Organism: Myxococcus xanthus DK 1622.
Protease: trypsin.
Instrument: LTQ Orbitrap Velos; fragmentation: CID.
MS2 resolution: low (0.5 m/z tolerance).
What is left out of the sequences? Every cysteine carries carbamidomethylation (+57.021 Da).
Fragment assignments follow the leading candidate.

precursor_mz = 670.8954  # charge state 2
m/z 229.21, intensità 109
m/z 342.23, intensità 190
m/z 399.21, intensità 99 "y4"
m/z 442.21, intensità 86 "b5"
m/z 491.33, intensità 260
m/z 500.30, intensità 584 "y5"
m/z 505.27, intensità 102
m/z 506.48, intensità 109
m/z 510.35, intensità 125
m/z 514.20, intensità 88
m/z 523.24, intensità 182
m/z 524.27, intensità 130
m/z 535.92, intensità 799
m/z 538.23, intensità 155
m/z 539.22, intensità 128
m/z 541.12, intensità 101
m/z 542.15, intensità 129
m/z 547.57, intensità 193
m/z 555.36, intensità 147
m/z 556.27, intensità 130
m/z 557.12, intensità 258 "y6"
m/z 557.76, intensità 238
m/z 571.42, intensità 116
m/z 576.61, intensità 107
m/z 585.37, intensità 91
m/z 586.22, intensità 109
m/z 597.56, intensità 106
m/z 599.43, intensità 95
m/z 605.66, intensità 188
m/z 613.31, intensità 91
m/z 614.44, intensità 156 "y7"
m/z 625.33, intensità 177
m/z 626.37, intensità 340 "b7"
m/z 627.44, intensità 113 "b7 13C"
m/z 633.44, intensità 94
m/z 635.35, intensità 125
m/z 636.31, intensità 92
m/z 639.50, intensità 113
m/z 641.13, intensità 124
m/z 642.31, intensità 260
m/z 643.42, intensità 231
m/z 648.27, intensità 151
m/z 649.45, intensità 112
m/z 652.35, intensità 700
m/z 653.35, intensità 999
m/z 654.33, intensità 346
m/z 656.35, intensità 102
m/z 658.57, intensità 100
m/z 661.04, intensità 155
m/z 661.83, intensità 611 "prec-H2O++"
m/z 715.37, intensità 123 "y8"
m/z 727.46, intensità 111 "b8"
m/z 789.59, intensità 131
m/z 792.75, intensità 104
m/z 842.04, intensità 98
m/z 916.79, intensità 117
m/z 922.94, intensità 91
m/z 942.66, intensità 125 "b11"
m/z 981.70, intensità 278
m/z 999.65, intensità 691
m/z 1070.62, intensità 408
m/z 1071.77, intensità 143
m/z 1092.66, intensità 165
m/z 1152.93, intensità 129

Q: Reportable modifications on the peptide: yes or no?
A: No, there is none to report.

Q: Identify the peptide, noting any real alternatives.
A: LLGASALTGGTPLGL
Probability: 99%

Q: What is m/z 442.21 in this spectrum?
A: Peak at m/z 442.21, assigned b5: the first 5 residues (LLGAS), charge 1+.